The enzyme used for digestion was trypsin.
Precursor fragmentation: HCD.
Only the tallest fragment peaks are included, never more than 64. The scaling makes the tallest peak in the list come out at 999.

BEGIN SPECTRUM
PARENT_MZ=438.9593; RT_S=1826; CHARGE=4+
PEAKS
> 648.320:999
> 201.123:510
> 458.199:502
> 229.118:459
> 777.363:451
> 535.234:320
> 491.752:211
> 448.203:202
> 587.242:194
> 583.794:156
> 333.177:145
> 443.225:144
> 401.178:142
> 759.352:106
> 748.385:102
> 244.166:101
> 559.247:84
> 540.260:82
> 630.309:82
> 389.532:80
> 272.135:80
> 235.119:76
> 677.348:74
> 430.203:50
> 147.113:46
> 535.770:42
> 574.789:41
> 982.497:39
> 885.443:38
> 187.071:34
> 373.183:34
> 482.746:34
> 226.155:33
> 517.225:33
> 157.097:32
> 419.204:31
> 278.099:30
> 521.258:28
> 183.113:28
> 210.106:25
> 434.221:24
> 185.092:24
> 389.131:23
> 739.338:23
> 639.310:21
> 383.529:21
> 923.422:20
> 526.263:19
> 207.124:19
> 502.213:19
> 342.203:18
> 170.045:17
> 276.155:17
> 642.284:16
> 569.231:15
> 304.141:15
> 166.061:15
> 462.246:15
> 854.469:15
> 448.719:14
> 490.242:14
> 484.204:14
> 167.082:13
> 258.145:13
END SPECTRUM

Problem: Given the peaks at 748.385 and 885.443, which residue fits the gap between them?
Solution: Difference 137.058, in line with histidine (H) (residue mass 137.059).

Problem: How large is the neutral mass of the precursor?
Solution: 1751.808 Da, the result of (m/z minus 1.00728) times 4.

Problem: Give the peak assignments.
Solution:
147.113,y1+
244.166,y2+
521.258,y4+
677.348,y6+
748.385,y7+
885.443,y8+
443.225,y8++
982.497,y9+
491.752,y9++
583.794,y11++
389.532,y11+++
648.320,y12++
272.135,b2+
401.178,b3+
458.199,b4+
587.242,b5+
226.155,y2-H2O+
526.263,y10-H2O++
574.789,y11-H2O++
639.310,y12-H2O++
569.231,b5-H2O+
373.183,a3+
430.203,a4+
559.247,a5+
157.097,int(GV)
167.082,int(PS-H2O)
185.092,int(PS)
187.071,int(EG)
207.124,int(PH-CO)
235.119,int(PH)
278.099,int(C[Methylthio]K)
419.204,int(PSPH)
462.246,int(PHAGV)
490.242,int(PSPHA)

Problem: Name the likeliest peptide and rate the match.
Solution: RDEGEPSPHAGVC[Methylthio]KPK (confidence 99%)